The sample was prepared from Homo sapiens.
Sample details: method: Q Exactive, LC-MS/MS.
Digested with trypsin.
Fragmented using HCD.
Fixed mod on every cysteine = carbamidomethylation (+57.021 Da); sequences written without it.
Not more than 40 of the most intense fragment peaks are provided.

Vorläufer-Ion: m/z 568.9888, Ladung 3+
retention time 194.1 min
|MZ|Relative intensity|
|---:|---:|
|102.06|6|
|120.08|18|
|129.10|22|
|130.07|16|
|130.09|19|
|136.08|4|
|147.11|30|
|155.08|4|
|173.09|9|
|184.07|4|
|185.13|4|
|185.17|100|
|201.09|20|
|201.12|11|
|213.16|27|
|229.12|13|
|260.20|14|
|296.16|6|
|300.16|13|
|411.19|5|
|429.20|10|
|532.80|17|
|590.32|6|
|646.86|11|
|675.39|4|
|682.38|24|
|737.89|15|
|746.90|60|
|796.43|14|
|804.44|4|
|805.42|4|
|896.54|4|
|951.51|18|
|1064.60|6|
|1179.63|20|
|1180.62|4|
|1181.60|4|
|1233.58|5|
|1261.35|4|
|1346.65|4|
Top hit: LVEALDLFERQMLK
Conf.: almost certain
Next best: none found
Theoretical neutral mass: 1703.9280 Da; Precursor error: +9.7 ppm; Matched intensity: 89%; Backbone bonds with an ion: 11 of 13; Source protein: Pentatricopeptide repeat-containing protein 1, mitochondrial (PTCD1, O75127); Species: Homo sapiens; Stretches of unproven order: R10-M12
Matched peaks: a2 (185.17), y12++ (746.90), y1 (147.11), b2 (213.16), y11++ (682.38), y1-H2O (129.10), y9 (1179.63), int(EA) (201.09), y1-NH3 (130.09), y7 (951.51), imm(F) (120.08), y8++ (532.80), y12-H2O++ (737.89), y2 (260.20), y13++ (796.43), int(VEA) (300.16), int(VE) (229.12), int(VE-CO) (201.12), y10++ (646.86), int(EALD) (429.20), int(EA-CO) (173.09), y8 (1064.60), imm(E) (102.06), y9++ (590.32), y6 (804.44), y5 (675.39), int(AL) (185.13)